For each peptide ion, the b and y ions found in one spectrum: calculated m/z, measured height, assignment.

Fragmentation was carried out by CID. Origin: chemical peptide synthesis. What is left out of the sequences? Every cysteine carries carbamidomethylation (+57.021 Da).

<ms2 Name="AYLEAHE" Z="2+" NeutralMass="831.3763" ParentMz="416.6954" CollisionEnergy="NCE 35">
<mz>235.108 285.119 299.645 343.169 348.192 356.156 381.177 477.234 485.199 598.283 685.330 761.346</mz>
<rel_int>0.40 0.02 0.05 0.02 0.11 0.09 0.04 0.04 0.26 1.00 0.02 0.01</rel_int>
<ann>"b2" "y2" "y5++" "b6++" "b3" "y3" "y6++" "b4" "y4" "y5" "b6" "y6"</ann>
</ms2>

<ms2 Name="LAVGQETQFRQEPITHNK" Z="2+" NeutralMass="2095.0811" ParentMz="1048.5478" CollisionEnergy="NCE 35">
<mz>398.215 469.277 499.262 565.801 598.320 612.346 699.367 709.399 749.892 799.420 814.413 827.426 838.442 849.944 878.442 906.953 918.474 956.487 966.500 974.494 975.495 992.006 1122.601 1130.595 1258.654 1269.670 1387.696 1397.728 1484.749 1498.776 1597.833 1627.819 1698.881 1812.899 1835.940</mz>
<rel_int>0.09 0.01 0.16 0.03 0.02 0.01 0.02 0.45 0.04 0.01 0.05 0.03 0.03 0.02 0.02 0.11 0.21 0.21 0.11 0.06 0.79 0.05 0.09 0.12 0.10 0.10 1.00 0.05 0.03 0.11 0.37 0.02 0.24 0.02 0.06</rel_int>
<ann>"y3" "b5" "y4" "b10++" "b6" "y5" "b7" "y6" "y12++" "b14++" "y13++" "b8" "y7" "b15++" "y14++" "y15++" "b16++" "y16++" "y8" "b9" "b17++" "y17++" "y9" "b10" "b11" "y10" "b12" "y11" "b13" "y12" "b14" "y13" "b15" "y15" "b16"</ann>
</ms2>

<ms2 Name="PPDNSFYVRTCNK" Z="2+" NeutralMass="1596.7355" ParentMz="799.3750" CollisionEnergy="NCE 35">
<mz>310.140 424.183 511.215 522.234 644.809 658.283 669.301 678.335 702.322 726.322 750.849 777.404 920.415 940.467 1076.516 1087.535 1174.567 1288.610 1403.637 1500.690</mz>
<rel_int>0.18 0.09 0.12 0.06 0.39 0.06 0.12 0.42 0.39 0.91 1.00 0.27 0.09 0.30 0.09 0.27 0.18 0.27 0.06 0.12</rel_int>
<ann>"b3" "b4" "b5" "y4" "y10++" "b6" "b11++" "y5" "y11++" "b12++" "y12++" "y6" "b8" "y7" "b9" "y8" "y9" "y10" "y11" "y12"</ann>
</ms2>

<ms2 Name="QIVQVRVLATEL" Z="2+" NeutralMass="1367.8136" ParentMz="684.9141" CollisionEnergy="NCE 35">
<mz>242.150 261.145 341.218 362.192 362.727 412.261 433.229 469.277 504.322 514.809 546.313 554.846 564.343 568.345 619.367 620.885 645.382 724.446 801.483 823.515 900.551 936.599 1007.636 1028.610 1108.684 1127.678</mz>
<rel_int>0.06 0.11 0.09 0.23 0.03 0.01 0.39 0.06 0.06 0.04 0.33 0.27 0.05 0.11 0.63 0.35 0.15 0.10 0.24 0.18 0.15 1.00 0.61 0.18 0.34 0.28</rel_int>
<ann>"b2" "y2" "b3" "y3" "b6++" "b7++" "y4" "b4" "b9++" "y9++" "y5" "b10++" "y10++" "b5" "b11++" "y11++" "y6" "b6" "y7" "b7" "y8" "b8" "b9" "y9" "b10" "y10"</ann>
</ms2>

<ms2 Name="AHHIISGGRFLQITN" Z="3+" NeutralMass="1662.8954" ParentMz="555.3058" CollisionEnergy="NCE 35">
<mz>234.108 347.193 475.251 538.791 595.333 659.362 716.384 766.428</mz>
<rel_int>0.09 0.04 0.04 0.02 0.17 0.50 0.85 1.00</rel_int>
<ann>"y2" "y3" "y4" "b10++" "b11++" "b6" "b7" "b14++"</ann>
</ms2>

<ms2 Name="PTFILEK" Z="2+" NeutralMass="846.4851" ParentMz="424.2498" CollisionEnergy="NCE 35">
<mz>147.113 199.108 276.155 346.176 389.239 459.260 502.324 572.344 649.392 701.387 750.440</mz>
<rel_int>0.09 0.27 0.06 0.10 0.15 0.09 0.18 0.07 1.00 0.10 0.43</rel_int>
<ann>"y1" "b2" "y2" "b3" "y3" "b4" "y4" "b5" "y5" "b6" "y6"</ann>
</ms2>

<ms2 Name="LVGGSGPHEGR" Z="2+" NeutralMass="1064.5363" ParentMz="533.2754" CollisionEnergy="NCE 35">
<mz>213.160 232.140 270.181 327.203 361.183 370.178 398.688 414.235 427.199 471.256 476.733 498.242 568.309 595.295 652.316 705.368 739.348 796.370 834.410 853.391</mz>
<rel_int>0.09 0.09 0.01 0.03 0.09 0.02 0.09 0.03 1.00 0.03 0.16 0.07 0.01 0.11 0.18 0.07 0.10 0.05 0.09 0.64</rel_int>
<ann>"b2" "y2" "b3" "b4" "y3" "y7++" "y8++" "b5" "y9++" "b6" "y10++" "y4" "b7" "y5" "y6" "b8" "y7" "y8" "b9" "y9"</ann>
</ms2>

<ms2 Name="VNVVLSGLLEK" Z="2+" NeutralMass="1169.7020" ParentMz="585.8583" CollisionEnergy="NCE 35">
<mz>214.119 276.155 313.187 389.239 412.255 479.303 502.324 525.340 536.324 559.345 612.372 646.377 669.393 759.461 782.477 858.529 895.561 957.598 1024.604 1071.641</mz>
<rel_int>0.39 0.05 0.51 0.11 0.28 0.03 0.07 0.30 0.03 0.45 0.15 0.68 0.03 1.00 0.09 0.99 0.08 0.52 0.10 0.04</rel_int>
<ann>"b2" "y2" "b3" "y3" "b4" "y9++" "y4" "b5" "y10++" "y5" "b6" "y6" "b7" "y7" "b8" "y8" "b9" "y9" "b10" "y10"</ann>
</ms2>